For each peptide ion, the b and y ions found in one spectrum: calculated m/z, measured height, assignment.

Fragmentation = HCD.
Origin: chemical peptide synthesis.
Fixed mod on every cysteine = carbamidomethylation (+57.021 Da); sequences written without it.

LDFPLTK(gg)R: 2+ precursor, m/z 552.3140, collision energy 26
175.1190 (20)(y1) 229.1183 (250)(b2) 364.7243 (629)(y5^2) 376.1867 (120)(b3) 417.2568 (40)(y2) 438.2585 (769)(y6^2) 473.2395 (30)(b4) 495.7720 (30)(y7^2) 518.3045 (130)(y3) 631.3886 (150)(y4)
728.4413 (999)(y5) 875.5098 (140)(y6) 990.5367 (80)(y7)

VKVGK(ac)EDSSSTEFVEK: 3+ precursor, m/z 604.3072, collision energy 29
147.1128 (240)(y1) 228.1707 (460)(b2) 276.1554 (360)(y2) 327.2391 (60)(b3) 375.2238 (230)(y3) 376.6949 (60)(y6^2) 399.7214 (50)(b7^2) 443.2375 (170)(b8^2) 522.2922 (500)(y4) 554.3661 (140)(b5)
651.3348 (569)(y5) 683.4086 (120)(b6) 714.3304 (40)(y12^2) 752.3825 (869)(y6) 792.3754 (110)(y14^2) 798.4356 (340)(b7) 839.4146 (999)(y7) 856.4229 (270)(y15^2) 885.4677 (180)(b8) 926.4465 (659)(y8)
972.4996 (130)(b9) 1013.4786 (260)(y9) 1128.5055 (210)(y10) 1257.5481 (70)(y11)

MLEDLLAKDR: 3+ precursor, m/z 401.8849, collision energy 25
175.1190 (80)(y1) 245.1318 (80)(b2) 245.1426 (20)(y4^2) 290.1459 (40)(y2) 301.6847 (40)(y5^2) 358.2267 (160)(y6^2) 415.7402 (170)(y7^2) 418.2408 (110)(y3) 480.2614 (799)(y8^2) 489.2014 (20)(b4)
489.2780 (350)(y4) 536.8035 (999)(y9^2) 602.3621 (190)(y5) 715.4461 (50)(y6) 830.4730 (110)(y7) 959.5156 (20)(y8)

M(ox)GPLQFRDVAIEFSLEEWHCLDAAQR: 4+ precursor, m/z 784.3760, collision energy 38
175.1190 (599)(y1) 205.0641 (180)(b2) 302.1169 (110)(b3) 303.1775 (80)(y2) 374.2146 (110)(y3) 415.2010 (40)(b4) 445.2518 (999)(y4) 481.2317 (110)(b8^2) 485.7298 (300)(y8^2) 530.7659 (80)(b9^2)
543.2595 (90)(b5) 560.2787 (300)(y5) 566.2844 (80)(b10^2) 578.7695 (60)(y9^2) 643.2908 (30)(y10^2) 673.3628 (410)(y6) 687.3477 (30)(b12^2) 707.8121 (50)(y11^2) 764.3541 (60)(y12^2) 804.3979 (30)(b14^2)
807.8701 (60)(y13^2) 833.3934 (979)(y7) 881.4043 (30)(y14^2) 925.4613 (40)(b16^2) 961.4560 (80)(b8) 970.4523 (609)(y8) 977.4800 (30)(y24^3) 1131.5615 (120)(b10) 1156.5316 (230)(y9) 1244.6456 (30)(b11)
1285.5742 (130)(y10) 1414.6168 (90)(y11) 1416.6597 (70)(b24^2)

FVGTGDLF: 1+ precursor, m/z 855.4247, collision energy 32
166.0863 (130)(y1) 247.1441 (999)(b2) 279.1703 (539)(y2) 304.1656 (440)(b3) 405.2133 (300)(b4) 462.2347 (100)(b5) 552.2664 (100)(y5) 577.2617 (480)(b6) 609.2878 (370)(y6) 690.3457 (160)(b7)
708.3563 (120)(y7)

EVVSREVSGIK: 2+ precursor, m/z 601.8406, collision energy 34
147.1128 (639)(y1) 229.1183 (190)(b2) 260.1969 (110)(y2) 317.2183 (120)(y3) 404.2504 (130)(y4) 487.7851 (110)(y9^2) 503.3188 (40)(y5) 537.3193 (150)(y10^2) 571.3198 (50)(b5) 700.3624 (80)(b6)
799.4308 (90)(b7) 875.4945 (210)(y8) 886.4629 (120)(b8) 943.4843 (999)(b9) 974.5629 (390)(y9) 1056.5684 (470)(b10)

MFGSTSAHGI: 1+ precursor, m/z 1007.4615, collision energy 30
326.1823 (999)(y3) 336.1376 (60)(b3) 397.2194 (140)(y4) 484.2514 (160)(y5) 585.2991 (120)(y6) 682.2865 (60)(b7) 729.3526 (140)(y8) 819.3454 (390)(b8) 876.3669 (290)(b9)

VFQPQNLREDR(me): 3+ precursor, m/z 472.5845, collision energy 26
189.1346 (40)(y1) 247.1441 (80)(b2) 304.1616 (20)(y2) 375.2027 (30)(b3) 408.7198 (20)(y6^2) 472.2554 (10)(b4) 472.7491 (20)(y7^2) 521.2755 (999)(y8^2) 585.3047 (569)(y9^2) 658.8389 (300)(y10^2)

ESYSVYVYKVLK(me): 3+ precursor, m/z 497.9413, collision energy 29
161.1284 (80)(y1) 217.0819 (40)(b2) 274.2125 (60)(y2) 332.7232 (50)(y5^2) 373.2809 (100)(y3) 382.2574 (110)(y6^2) 463.7891 (959)(y7^2) 501.3759 (120)(y4) 513.3233 (410)(y8^2) 556.8394 (999)(y9^2)
638.3710 (260)(y10^2) 664.4392 (500)(y5) 681.8870 (80)(y11^2) 763.5076 (390)(y6) 926.5710 (539)(y7) 1025.6394 (60)(y8) 1112.6714 (50)(y9)

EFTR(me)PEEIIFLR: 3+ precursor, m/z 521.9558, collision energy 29
175.1190 (130)(y1) 274.6814 (100)(y4^2) 277.1183 (100)(b2) 288.2030 (120)(y2) 435.2714 (899)(y3) 508.7924 (90)(y8^2) 548.3555 (999)(y4) 593.8508 (180)(y9^2) 644.3746 (639)(y10^2) 661.4396 (190)(y5)
717.9088 (120)(y11^2) 790.4822 (120)(y6) 903.4207 (130)(b7)

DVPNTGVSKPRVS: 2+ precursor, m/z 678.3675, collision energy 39
106.0499 (20)(y1) 215.1026 (80)(b2) 312.1554 (10)(b3) 337.2032 (30)(y6^2) 361.2194 (30)(y3) 386.7374 (30)(y7^2) 415.2481 (90)(y8^2) 458.2722 (759)(y4) 465.7720 (190)(y9^2) 522.7935 (150)(y10^2)
571.3198 (480)(y11^2) 586.3671 (230)(y5) 625.8462 (10)(b12^2) 673.3992 (999)(y6) 772.4676 (250)(y7) 829.4890 (769)(y8) 930.5367 (659)(y9) 1044.5796 (430)(y10) 1141.6324 (350)(y11)

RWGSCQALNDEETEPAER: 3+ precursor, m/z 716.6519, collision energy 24
175.1190 (70)(y1) 236.6293 (110)(y4^2) 304.1616 (30)(y2) 324.1396 (20)(b5^2) 343.1877 (20)(b2) 351.6745 (30)(y6^2) 375.1987 (40)(y3) 388.1689 (110)(b6^2) 400.2092 (30)(b3) 416.1958 (20)(y7^2)
423.6874 (509)(b7^2) 472.2514 (999)(y4) 480.2294 (270)(b8^2) 487.2412 (60)(b4) 537.2509 (90)(b9^2) 538.2305 (20)(y9^2) 594.7643 (200)(b10^2) 595.2520 (160)(y10^2) 601.2940 (280)(y5) 647.2719 (70)(b5)
651.7941 (70)(y11^2) 659.2856 (160)(b11^2) 687.3126 (20)(y12^2) 702.3417 (749)(y6) 723.8069 (180)(b12^2) 751.3419 (20)(y13^2) 774.3308 (130)(b13^2) 775.3304 (250)(b6) 831.3843 (500)(y7) 838.8521 (70)(b14^2)
846.3676 (699)(b7) 959.4516 (500)(b8) 960.4269 (380)(y8) 987.4183 (10)(b17^2) 1073.4945 (150)(b9) 1075.4539 (300)(y9) 1188.5215 (90)(b10) 1189.4967 (470)(y10) 1302.5808 (90)(y11) 1317.5641 (60)(b11)
1373.6179 (30)(y12) 1446.6067 (30)(b12) 1676.6969 (20)(b14)

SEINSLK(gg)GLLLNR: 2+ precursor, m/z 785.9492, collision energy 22
175.1190 (190)(y1) 217.0819 (100)(b2) 289.1619 (400)(y2) 330.1660 (100)(b3) 402.2459 (519)(y3) 444.2089 (160)(b4) 515.3300 (500)(y4) 531.2409 (160)(b5) 564.3484 (60)(y9^2) 621.3699 (460)(y10^2)
628.4141 (100)(y5) 644.3250 (190)(b6) 677.9119 (789)(y11^2) 685.4355 (999)(y6) 886.4629 (659)(b7) 927.5734 (649)(y7) 943.4843 (80)(b8) 1040.6575 (180)(y8) 1056.5684 (420)(b9) 1127.6896 (320)(y9)
1169.6525 (290)(b10) 1241.7324 (210)(y10) 1282.7366 (300)(b11) 1396.7794 (150)(b12)

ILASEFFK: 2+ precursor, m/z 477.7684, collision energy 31
147.1128 (100)(y1) 227.1754 (280)(b2) 294.1812 (240)(y2) 441.2496 (160)(y3) 570.2922 (60)(y4) 657.3243 (150)(y5) 728.3614 (999)(y6) 841.4454 (420)(y7)